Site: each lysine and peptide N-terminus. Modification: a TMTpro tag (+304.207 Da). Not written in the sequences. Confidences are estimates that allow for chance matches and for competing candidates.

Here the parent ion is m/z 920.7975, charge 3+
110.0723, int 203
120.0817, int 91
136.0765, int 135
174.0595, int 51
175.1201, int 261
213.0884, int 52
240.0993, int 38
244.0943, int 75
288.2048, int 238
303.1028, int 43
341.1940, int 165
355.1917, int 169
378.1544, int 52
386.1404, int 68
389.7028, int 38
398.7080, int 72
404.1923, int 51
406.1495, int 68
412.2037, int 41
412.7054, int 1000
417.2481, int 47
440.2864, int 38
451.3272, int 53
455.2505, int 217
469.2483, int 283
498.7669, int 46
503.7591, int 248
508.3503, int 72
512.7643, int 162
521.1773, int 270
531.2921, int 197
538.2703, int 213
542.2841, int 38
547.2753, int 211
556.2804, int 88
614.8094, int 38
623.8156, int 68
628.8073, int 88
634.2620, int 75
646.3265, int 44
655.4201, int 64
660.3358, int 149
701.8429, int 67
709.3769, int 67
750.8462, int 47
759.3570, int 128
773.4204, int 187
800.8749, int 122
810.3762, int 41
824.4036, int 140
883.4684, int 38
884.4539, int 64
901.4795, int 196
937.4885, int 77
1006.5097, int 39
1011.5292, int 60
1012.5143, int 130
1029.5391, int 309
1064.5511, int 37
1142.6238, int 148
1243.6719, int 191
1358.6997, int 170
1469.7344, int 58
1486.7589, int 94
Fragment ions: 110.0723 (immonium H), 136.0765 (immonium Y), 175.1201 (y1), 244.0943 (int(QD)), 288.2048 (y2), 355.1917 (b3(2+)), 404.1923 (b4-17(2+)), 412.7054 (b4(2+)), 417.2481 (y3), 469.2483 (b5(2+)), 503.7591 (b6-18(2+)), 512.7643 (b6(2+)), 531.2921 (y4), 547.2753 (b7-18(2+)), 556.2804 (b7(2+)), 628.8073 (b8-18(2+)), 660.3358 (y5), 701.8429 (b9(2+)), 709.3769 (b3), 750.8462 (b10-17(2+)), 759.3570 (b10(2+)), 773.4204 (y6), 800.8749 (b11-18(2+)), 824.4036 (b4), 883.4684 (y7-18), 884.4539 (y7-17), 901.4795 (y7), 937.4885 (b5), 1006.5097 (b6-18), 1011.5292 (y8-18), 1012.5143 (y8-17), 1029.5391 (y8), 1142.6238 (y9), 1243.6719 (y10), 1358.6997 (y11), 1469.7344 (y12-17), 1486.7589 (y12)
Match: H[Oxidation]NHDLSSYQDTIQQLENELR (prob. 40%); or HNH[Oxidation]DLSSYQDTIQQLENELR (prob. 35%)
The doubt is over which residue is modified.
Observed mass: 2759.371 Da

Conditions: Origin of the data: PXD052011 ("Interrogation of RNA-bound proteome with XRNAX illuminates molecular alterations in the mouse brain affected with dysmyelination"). The sample derives from Mus musculus. Protease for the digest: trypsin. Peptides were fragmented with HCD and the spectra were recorded on Q Exactive HF-X.